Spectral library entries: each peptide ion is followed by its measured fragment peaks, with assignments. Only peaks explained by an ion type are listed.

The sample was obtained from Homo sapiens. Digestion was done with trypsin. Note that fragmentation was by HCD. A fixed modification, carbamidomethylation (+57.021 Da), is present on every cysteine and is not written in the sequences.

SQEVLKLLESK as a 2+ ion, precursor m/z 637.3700
129.102 47 y1-18
147.113 15 y1
199.071 34 b2-17
199.180 16 LL-28 internal
216.098 100 b2
216.134 12 y2-18
227.174 11 LL internal
234.144 67 y2
345.140 57 b3
345.177 24 y3-18
444.208 31 b4
476.270 11 y4
484.312 11 KLLE internal
589.353 33 y5
717.445 31 y6
830.527 38 y7
911.548 11 b8
929.607 29 y8
1058.648 51 y9
How sure: 99%

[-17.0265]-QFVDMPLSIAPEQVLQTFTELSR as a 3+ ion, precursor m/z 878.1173
175.119 6 y1
183.149 5 PL-28 internal
211.145 4 PL internal
215.103 16 VD internal
262.151 10 y2
280.166 6 PLS-18 internal
298.176 5 PLS internal
330.182 7 a3
346.145 3 VDM internal
355.162 6 PEQ internal
358.176 20 b3
375.236 8 y3
445.209 5 a4
473.204 100 b4
482.299 11 PLSIA internal
504.279 6 y4
604.245 18 b5
605.327 11 y5
752.395 12 y6
774.408 3 y13^2
774.910 3 y13^2 13C
809.927 5 y14^2
853.441 15 y7
981.501 13 y8
1015.054 13 y18^2
1094.581 11 y9
1547.808 11 y13
How sure: 99%

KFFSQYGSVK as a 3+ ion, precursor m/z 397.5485
120.082 29 immonium F
129.103 48 y1-18
130.087 21 y1-17
136.077 100 immonium Y
147.114 39 y1
221.093 8 YG internal
246.183 23 y2
259.145 7 b2-17
276.172 15 b2
290.115 11 YGS-18 internal
308.126 13 YGS internal
333.216 14 y3
372.225 19 y4-18
390.237 98 y4
405.231 13 b3-18
423.243 21 b3
492.265 22 b4-18
553.301 59 y5
620.321 8 b5-18
621.309 9 b5-17
638.328 14 b5
664.334 23 y6-17
How sure: 99%